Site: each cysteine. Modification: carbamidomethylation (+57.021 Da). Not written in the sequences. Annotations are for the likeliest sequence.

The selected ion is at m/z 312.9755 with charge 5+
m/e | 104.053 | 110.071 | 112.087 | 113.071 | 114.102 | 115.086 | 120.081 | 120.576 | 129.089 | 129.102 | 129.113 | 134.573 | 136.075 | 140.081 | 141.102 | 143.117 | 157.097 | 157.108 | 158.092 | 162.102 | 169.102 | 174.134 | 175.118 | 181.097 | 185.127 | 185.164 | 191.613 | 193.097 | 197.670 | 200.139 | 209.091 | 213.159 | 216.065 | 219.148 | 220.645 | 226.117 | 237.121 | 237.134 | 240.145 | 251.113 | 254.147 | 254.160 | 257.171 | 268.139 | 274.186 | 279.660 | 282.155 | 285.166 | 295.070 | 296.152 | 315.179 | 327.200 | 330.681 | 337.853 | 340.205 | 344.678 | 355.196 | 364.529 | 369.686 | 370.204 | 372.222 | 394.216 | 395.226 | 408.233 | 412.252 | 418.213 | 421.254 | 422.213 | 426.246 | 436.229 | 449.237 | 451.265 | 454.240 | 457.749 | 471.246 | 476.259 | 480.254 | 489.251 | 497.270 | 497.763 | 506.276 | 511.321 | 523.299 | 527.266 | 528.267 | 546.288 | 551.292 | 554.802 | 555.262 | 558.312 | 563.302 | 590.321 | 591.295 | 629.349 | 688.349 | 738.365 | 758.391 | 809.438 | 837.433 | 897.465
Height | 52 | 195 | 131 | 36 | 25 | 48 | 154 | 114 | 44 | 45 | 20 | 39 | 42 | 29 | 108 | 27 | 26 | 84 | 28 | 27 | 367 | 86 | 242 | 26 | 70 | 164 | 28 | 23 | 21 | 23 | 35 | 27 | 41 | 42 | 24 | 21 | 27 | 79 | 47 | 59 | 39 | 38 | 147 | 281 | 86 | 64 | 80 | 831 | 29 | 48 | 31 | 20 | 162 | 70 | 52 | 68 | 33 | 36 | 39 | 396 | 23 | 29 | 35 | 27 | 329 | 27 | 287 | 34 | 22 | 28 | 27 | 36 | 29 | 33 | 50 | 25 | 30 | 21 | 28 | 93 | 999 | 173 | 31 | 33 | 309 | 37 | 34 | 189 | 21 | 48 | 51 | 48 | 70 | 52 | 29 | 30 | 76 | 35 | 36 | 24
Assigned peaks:
y1+ +R: 175.118
y2+ +V: 274.186
y3+ +F: 421.254
y4+ +H: 558.312
y4++: 279.660
y5+ +A: 629.349
y5++: 315.179
y6+ +E: 758.391
y7++ +R: 457.749
y8++ +P: 506.276
y8+++: 337.853
y9++ +P: 554.802
y9+++: 370.204
y10++ +A: 590.321
b2+ +RQ: 285.166
b3++ +P: 191.613
y1-H2O+: 157.108
y1-NH3+: 158.092
y7-NH3+: 897.465
y7-NH3++: 449.237
y8-H2O++: 497.270
y8-NH3++: 497.763
y9-NH3++: 546.288
b2-NH3+: 268.139
b2-NH3++: 134.573
b4-NH3+: 436.229
a1+: 129.113
a2+: 257.171
int. QP: 226.117
int. PR: 254.160
int. PREA: 454.240
int. PPRE: 480.254
int. PPREA: 551.292
int. PREAH: 591.295
int. PPREAH: 688.349
int. PREAHF: 738.365
imm(H): 110.071
imm(R-NH3): 112.087
imm(F): 120.081
Call: RQPAPPREAHFVR (confident)
Modifications: none
Chemical formula: C69H109N25O17
Calculated mass: 1559.8433 Da
Error: -1.4 ppm
Share of listed intensity explained: 58%
Source protein: Large ribosomal subunit protein eL21 (RPL21, P46778)
Location: 130-142

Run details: The sample analysed here came from Homo sapiens. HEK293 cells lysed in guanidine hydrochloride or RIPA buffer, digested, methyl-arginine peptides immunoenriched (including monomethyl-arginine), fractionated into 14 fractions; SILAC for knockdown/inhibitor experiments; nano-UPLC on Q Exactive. The protein sample was treated with trypsin for digestion. Ion dissociation was performed by HCD.